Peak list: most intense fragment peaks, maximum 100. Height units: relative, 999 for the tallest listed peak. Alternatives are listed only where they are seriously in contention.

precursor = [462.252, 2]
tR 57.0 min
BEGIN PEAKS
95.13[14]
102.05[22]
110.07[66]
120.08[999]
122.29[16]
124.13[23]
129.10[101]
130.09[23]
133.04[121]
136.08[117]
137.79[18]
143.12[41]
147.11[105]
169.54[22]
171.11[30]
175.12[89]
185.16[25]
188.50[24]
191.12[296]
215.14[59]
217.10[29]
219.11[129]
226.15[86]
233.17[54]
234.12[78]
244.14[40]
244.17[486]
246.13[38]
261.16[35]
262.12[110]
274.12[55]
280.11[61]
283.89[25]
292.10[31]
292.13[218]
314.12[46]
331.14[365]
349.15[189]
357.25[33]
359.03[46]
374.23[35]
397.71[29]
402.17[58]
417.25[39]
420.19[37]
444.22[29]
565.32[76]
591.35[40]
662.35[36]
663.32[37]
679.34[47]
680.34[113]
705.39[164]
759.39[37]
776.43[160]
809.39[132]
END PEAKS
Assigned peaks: 147.11 -> y1, 244.17 -> y2, 357.25 -> y3, 591.35 -> y5, 705.39 -> y6, 776.43 -> y7, 219.11 -> b2, 420.19 -> b4, 680.34 -> b6, 129.10 -> y1-H2O, 130.09 -> y1-NH3, 226.15 -> y2-H2O, 402.17 -> b4-H2O, 191.12 -> a2, 331.14 -> internal-NSF-H2O, 349.15 -> internal-NSF, 120.08 -> immonium F
Best candidate: FANSFIPK
Posterior probability: 0.99
PTMs: none
Elemental formula: C45H66N10O11
Calculated monoisotopic mass: 922.4913 Da
Share of listed intensity explained: 62%
Bond coverage: 7 of 7
Protein: Vacuolar protein sorting-associated protein 53 homolog (VPS53, Q5VIR6)
Precursor neutral mass: 922.489 Da
Residues whose order the peaks leave open: none

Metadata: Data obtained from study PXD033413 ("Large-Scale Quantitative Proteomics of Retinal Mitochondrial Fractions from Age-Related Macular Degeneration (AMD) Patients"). Derived from Homo sapiens. Proteolysis was carried out with trypsin. MS instrument: Orbitrap Fusion Lumos.